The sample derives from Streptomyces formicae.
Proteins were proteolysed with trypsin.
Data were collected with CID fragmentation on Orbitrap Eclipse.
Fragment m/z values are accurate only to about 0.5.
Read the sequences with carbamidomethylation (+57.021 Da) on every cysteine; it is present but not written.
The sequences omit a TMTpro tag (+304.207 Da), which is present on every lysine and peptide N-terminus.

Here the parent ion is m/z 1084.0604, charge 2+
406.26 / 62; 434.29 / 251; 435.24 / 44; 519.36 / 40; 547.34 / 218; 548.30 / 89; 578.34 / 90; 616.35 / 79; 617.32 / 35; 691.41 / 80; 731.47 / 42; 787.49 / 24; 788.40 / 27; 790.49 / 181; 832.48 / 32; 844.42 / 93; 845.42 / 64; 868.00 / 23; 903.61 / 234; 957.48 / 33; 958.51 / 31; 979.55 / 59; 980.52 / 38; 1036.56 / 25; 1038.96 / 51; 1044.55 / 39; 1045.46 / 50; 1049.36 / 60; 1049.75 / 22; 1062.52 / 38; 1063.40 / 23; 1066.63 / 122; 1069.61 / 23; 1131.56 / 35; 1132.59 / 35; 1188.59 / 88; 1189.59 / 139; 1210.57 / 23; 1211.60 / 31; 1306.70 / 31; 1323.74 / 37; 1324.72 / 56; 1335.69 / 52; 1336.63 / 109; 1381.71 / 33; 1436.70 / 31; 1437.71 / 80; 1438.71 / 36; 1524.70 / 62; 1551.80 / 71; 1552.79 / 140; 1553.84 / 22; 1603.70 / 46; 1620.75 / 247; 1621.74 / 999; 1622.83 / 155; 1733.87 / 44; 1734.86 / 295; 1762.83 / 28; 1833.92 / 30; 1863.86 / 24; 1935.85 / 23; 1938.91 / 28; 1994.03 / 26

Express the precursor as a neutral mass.
It comes to 2166.106 Da, via (m/z − 1.00728) × 2.

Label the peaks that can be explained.
m/z 616.35: y5
m/z 787.49: y7 +GN
m/z 844.42: y8 +G
m/z 957.48: y9 +L
m/z 1044.55: y10 +S
m/z 1131.56: y11 +S
m/z 1188.59: y12 +G
m/z 1335.69: y13 +F
m/z 1436.70: y14 +T
m/z 1620.75: y16 +PS
m/z 1733.87: y17 +L
m/z 434.29: b1 +E
m/z 547.34: b2 +L
m/z 731.47: b4 +PS
m/z 832.48: b5 +T
m/z 979.55: b6 +F
m/z 1036.56: b7 +G
m/z 1210.57: b9 +SS
m/z 1323.74: b10 +L
m/z 1437.71: b12 +GG
m/z 1551.80: b13 +N
m/z 1603.70: y16-NH3
m/z 1306.70: b10-NH3
m/z 435.24: b1 isotope
m/z 548.30: b2 isotope
m/z 617.32: y5 isotope
m/z 845.42: y8 isotope
m/z 980.52: b6 isotope
m/z 1438.71: b12 isotope

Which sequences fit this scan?
ELPSTFGSSLGGNPLACR [99%]

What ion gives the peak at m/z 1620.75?
The annotation at m/z 1620.75 is y16, which stands for the last 16 residues (PSTFGSSLGGNPLACR), charge 1+.

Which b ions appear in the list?
b1, b2, b4, b5, b6, b7, b9, b10, b12 and b13.

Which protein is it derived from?
Acetylornithine aminotransferase (KY5_0298c, A0A291Q1E7), residues 280 to 297.

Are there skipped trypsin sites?
The peptide contains none.